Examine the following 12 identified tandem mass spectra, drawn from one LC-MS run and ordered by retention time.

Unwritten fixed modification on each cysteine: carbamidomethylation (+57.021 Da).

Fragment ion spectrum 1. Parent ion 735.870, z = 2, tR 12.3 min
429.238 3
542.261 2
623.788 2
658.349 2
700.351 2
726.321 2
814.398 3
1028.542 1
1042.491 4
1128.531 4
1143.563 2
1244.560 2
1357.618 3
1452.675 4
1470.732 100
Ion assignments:
1470.732 → parent
1042.491 → b9
1357.618 → y12
429.238 → y4
814.398 → b7
1244.560 → y11
700.351 → b6
Putative peptide: ILDDKDNEVPQGK
Posterior probability: 0.90
Modifications: none
Share of listed intensity explained: 87%
Protein match: Peroxisomal-coenzyme A synthetase (PDIGIT_LOCUS11368, A0A9W4XUL3)

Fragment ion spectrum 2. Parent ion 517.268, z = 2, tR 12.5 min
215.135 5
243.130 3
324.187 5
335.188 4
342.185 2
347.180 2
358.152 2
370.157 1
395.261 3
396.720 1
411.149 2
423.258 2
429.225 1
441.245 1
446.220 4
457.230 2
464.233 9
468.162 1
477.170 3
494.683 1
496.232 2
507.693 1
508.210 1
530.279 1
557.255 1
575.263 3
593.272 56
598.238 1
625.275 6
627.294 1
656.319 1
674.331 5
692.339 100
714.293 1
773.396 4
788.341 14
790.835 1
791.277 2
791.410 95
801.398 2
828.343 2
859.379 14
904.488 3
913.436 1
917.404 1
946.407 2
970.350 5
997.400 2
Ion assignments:
692.339 → y6
791.410 → y7
593.272 → y5
464.233 → y4
324.187 → b3-H2O
674.331 → y6-H2O
215.135 → a2
335.188 → y3
446.220 → y4-H2O
773.396 → y7-H2O
575.263 → y5-H2O
904.488 → y8
243.130 → b2
423.258 → b4-H2O
Putative peptide: EIVVEETSK
Posterior probability: 0.99
Modifications: none
Share of listed intensity explained: 78%
Protein match: Cofilin (PDIGIT_LOCUS6735, A0A9W4UET0)

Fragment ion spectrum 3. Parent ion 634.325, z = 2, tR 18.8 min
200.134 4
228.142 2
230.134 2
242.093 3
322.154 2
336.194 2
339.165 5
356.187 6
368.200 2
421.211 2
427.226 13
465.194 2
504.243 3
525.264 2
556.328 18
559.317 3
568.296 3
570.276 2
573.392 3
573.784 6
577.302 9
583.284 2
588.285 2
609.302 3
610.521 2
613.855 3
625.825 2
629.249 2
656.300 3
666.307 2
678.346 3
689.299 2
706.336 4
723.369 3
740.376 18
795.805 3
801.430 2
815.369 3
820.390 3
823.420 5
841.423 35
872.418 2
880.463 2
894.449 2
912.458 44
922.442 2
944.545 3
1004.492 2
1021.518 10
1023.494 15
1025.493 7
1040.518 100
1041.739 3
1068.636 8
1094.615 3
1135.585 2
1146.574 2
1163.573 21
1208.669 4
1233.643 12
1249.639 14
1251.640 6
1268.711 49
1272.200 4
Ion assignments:
1040.518 → y9
912.458 → y8
841.423 → y7
740.376 → y6
1023.494 → y9-NH3
427.226 → b4
577.302 → y10 2+
356.187 → b3
823.420 → y7-H2O
339.165 → b3-NH3
568.296 → y10-H2O 2+
465.194 → internal ATYE
1135.585 → y10-H2O
421.211 → y7 2+
894.449 → y8-H2O
Putative peptide: NIQATYELSTK
Posterior probability: 0.99
Modifications: none
Share of listed intensity explained: 51%
Protein match: Peroxisomal-coenzyme A synthetase (PDIGIT_LOCUS11368, A0A9W4XUL3)

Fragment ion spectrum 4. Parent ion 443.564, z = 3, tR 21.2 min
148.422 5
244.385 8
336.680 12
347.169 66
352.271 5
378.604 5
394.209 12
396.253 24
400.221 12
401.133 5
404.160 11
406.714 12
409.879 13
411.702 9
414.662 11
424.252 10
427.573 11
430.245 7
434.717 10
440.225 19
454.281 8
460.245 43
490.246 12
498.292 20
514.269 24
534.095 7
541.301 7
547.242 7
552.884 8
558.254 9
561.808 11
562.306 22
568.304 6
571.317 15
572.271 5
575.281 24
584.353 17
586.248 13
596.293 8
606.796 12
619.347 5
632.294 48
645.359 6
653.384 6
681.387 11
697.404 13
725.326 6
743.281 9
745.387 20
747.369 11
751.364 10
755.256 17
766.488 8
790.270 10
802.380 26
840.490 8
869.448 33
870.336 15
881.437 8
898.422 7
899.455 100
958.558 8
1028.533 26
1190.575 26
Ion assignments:
899.455 → y9
347.169 → y3
632.294 → y6
460.245 → y4
869.448 → b9
575.281 → y5
562.306 → y11-NH3 2+
745.387 → y7
697.404 → b7
561.808 → y11-H2O 2+
558.254 → y5-NH3
881.437 → y9-H2O
430.245 → b4
Putative peptide: GMIKPGLGDIGDR
Posterior probability: 0.99
Modifications: none
Share of listed intensity explained: 41%
Protein match: uracil phosphoribosyltransferase (PDIGIT_LOCUS14138, A0A9W4URR6)

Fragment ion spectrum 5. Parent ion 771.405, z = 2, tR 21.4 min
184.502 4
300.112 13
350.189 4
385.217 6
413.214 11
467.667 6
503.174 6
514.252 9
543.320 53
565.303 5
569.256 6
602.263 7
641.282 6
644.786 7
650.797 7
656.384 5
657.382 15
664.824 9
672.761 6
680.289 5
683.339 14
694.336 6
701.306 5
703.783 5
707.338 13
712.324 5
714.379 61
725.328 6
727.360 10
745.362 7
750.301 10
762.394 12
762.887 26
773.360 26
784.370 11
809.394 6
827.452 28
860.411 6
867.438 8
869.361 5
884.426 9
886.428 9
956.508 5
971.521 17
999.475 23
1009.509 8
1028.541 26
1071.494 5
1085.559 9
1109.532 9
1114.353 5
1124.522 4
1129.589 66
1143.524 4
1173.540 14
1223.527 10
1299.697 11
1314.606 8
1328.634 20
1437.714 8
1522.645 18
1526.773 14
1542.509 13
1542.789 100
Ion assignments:
1129.589 → y11
714.379 → y14 2+
543.320 → y5
1028.541 → y10
762.887 → parent-NH3 2+
999.475 → b10
971.521 → y9
762.394 → parent-H2O 2+
413.214 → b4
1299.697 → y13
514.252 → b5
641.282 → b7-NH3
385.217 → a4
869.361 → b9-NH3
565.303 → y11 2+
Putative peptide: NQGITGSNNIPLGTR
Posterior probability: 0.90
Modifications: none
Share of listed intensity explained: 38%
Protein match: Branchpoint-bridging protein (PDIGIT_LOCUS6127, A0A9W4UBC2)

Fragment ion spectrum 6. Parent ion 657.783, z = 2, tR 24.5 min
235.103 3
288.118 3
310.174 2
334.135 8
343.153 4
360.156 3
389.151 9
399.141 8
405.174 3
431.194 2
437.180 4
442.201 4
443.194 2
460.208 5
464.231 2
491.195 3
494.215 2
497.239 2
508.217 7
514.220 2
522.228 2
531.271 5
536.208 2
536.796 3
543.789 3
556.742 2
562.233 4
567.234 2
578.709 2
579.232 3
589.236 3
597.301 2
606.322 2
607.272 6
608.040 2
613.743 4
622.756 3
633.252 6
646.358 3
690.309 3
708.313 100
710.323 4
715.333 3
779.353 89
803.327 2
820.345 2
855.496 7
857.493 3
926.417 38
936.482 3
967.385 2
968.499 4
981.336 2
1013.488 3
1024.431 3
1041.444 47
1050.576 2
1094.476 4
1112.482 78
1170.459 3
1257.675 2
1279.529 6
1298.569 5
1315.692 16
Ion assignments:
708.313 → y6
779.353 → y7
1112.482 → y10
1041.444 → y9
926.417 → y8
389.151 → b4
334.135 → internal ADF
508.217 → a5
1094.476 → y10-H2O
613.743 → y11-NH3 2+
690.309 → y6-H2O
589.236 → b6-H2O
405.174 → internal ADFA
556.742 → y10 2+
310.174 → y2
536.208 → b5
Putative peptide: AMADFAPDADYK
Posterior probability: 0.99
Modifications: none
Share of listed intensity explained: 70%
Protein match: Glucose-6-phosphate 1-epimerase (PDIGIT_LOCUS3579, A0A9W4U8V6)

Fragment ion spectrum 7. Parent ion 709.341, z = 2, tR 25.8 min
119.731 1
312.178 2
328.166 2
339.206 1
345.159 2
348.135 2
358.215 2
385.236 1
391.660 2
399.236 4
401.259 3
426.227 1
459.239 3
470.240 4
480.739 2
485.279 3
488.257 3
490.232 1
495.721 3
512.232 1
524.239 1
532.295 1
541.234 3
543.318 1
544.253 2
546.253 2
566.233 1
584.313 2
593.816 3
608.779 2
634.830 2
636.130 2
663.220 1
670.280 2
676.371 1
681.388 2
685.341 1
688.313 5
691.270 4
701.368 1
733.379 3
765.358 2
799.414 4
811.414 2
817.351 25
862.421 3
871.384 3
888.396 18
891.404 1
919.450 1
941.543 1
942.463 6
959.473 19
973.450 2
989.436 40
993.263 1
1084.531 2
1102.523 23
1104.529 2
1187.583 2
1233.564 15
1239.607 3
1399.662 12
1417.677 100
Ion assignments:
1417.677 → parent
989.436 → y8
817.351 → y6
1102.523 → y9
888.396 → y7
1233.564 → y10
688.313 → y5
871.384 → y7-NH3
1084.531 → y9-H2O
312.178 → y2
608.779 → y10-NH3 2+
426.227 → y3
Putative peptide: IAMLTAEFDNHR
Posterior probability: 0.99
Modifications: none
Share of listed intensity explained: 63%
Protein match: CAP-Gly domain-containing protein (PDIGIT_LOCUS2233, A0A9W4U6B8)

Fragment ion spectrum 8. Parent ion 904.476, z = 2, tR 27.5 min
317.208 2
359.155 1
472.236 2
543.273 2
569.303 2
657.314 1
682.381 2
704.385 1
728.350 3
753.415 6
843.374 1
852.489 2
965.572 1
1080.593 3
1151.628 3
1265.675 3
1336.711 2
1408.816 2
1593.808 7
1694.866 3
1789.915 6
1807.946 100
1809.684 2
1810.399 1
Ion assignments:
1807.946 → parent
1593.808 → y16
753.415 → y7
1265.675 → y12
1080.593 → y10
1151.628 → y11
1694.866 → y17
728.350 → b8
569.303 → y5
852.489 → y8
543.273 → b6
682.381 → y6
1336.711 → y13
472.236 → b5
843.374 → b9
359.155 → internal TGEA
965.572 → y9
657.314 → b7
704.385 → y14 2+
Putative peptide: LTGEAANADLVALHDGLK
Posterior probability: 0.99
Modifications: none
Share of listed intensity explained: 93%
Protein match: GrpE protein homolog (PDIGIT_LOCUS12361, A0A9W4UN33)

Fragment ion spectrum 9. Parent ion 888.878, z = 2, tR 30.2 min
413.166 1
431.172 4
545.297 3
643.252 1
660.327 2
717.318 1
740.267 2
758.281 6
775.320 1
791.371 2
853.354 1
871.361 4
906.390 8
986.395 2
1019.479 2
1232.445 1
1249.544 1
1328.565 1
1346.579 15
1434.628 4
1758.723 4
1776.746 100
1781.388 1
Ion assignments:
1776.746 → parent
1346.579 → y11
906.390 → y7
758.281 → b7
871.361 → b8
431.172 → b4
545.297 → y4
791.371 → y6
1019.479 → y8
660.327 → y5
740.267 → b7-H2O
986.395 → b9
1328.565 → y11-H2O
1249.544 → y10
643.252 → b6
717.318 → y12 2+
1232.445 → b11
413.166 → b4-H2O
853.354 → b8-H2O
Putative peptide: IDDSPDDIDMDLEQR
Posterior probability: 0.99
Modifications: none
Share of listed intensity explained: 94%
Protein match: Protein phosphatase 2C homolog 2 (PDIGIT_LOCUS11395, A0A9W4XNR0)

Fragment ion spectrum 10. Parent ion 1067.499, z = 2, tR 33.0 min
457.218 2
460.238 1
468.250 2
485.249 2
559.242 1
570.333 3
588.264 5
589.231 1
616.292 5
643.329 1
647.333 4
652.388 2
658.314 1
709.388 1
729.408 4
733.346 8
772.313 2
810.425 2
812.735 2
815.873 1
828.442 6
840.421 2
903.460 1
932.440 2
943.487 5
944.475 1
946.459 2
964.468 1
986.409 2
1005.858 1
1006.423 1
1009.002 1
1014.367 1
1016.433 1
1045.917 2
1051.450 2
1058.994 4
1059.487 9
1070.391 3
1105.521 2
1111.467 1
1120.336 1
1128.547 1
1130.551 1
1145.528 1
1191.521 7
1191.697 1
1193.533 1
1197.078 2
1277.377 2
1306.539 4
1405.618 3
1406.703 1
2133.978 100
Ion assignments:
2133.978 → parent
1059.487 → parent-NH3 2+ 13C
733.346 → y8
1191.521 → y12
828.442 → b7
616.292 → b5
943.487 → b8
1058.994 → parent-NH3 2+
1306.539 → y13
1405.618 → y14
810.425 → b7-H2O
815.873 → y16-NH3 2+
658.314 → y7-H2O
1145.528 → b10
Putative peptide: ELIMEIVDSDQQGTDGGQAK
Posterior probability: 0.90
Modifications: none
Share of listed intensity explained: 69%
Protein match: K Homology domain-containing protein (PDIGIT_LOCUS1643, A0A9W4U5N1)

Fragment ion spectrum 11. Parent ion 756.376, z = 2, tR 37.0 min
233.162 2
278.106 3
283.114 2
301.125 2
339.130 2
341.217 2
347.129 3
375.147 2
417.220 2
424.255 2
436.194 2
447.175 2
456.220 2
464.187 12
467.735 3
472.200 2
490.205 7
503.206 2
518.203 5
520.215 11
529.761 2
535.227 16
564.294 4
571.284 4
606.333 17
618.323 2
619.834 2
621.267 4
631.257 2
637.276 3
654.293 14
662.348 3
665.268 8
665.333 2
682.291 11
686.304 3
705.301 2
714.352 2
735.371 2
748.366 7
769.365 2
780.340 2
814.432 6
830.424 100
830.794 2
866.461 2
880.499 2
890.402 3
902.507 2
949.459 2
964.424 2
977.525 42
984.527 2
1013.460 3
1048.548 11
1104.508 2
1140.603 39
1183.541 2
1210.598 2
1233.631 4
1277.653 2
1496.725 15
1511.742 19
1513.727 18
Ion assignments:
977.525 → y9
1511.742 → parent
535.227 → b4
464.187 → b3
682.291 → b5
1048.548 → y10
665.268 → b5-NH3
518.203 → b4-NH3
662.348 → y6
278.106 → b2
436.194 → a3
949.459 → b8
447.175 → b3-NH3
Putative peptide: YNWAFPAVGTVMR
Posterior probability: 0.90
Modifications: none
Share of listed intensity explained: 30%
Protein match: Uncharacterized protein (PDIGIT_LOCUS774, A0A9W4U3M2)

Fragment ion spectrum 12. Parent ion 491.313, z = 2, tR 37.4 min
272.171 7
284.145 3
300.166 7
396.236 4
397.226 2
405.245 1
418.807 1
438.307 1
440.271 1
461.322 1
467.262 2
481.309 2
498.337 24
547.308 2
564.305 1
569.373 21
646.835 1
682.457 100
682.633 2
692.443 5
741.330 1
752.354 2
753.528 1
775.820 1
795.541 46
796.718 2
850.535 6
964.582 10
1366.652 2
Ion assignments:
682.457 → y6
795.541 → y7
498.337 → y4
569.373 → y5
300.166 → b2
272.171 → a2
481.309 → y4-NH3
Putative peptide: WLLAPIIR
Posterior probability: 0.99
Modifications: none
Share of listed intensity explained: 80%
Protein match: Saccharopine dehydrogenase NADP binding domain-containing protein (PDIGIT_LOCUS7804, A0A9W4UGS8)

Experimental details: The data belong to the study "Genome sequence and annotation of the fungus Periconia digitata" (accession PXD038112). The sample was sourced from Periconia digitata. Proteomic data were generated to support genome annotation of the fungus Periconia digitata, grown in several liquid media. Mycelium proteins were extracted sequentially with different buffers and analysed by LC-MS/MS. The sample: strain: Y3 (CNCM I-4278); material: mycelium. The peptides result from digestion with trypsin. The mass spectrometer used for acquisition was timsTOF Pro.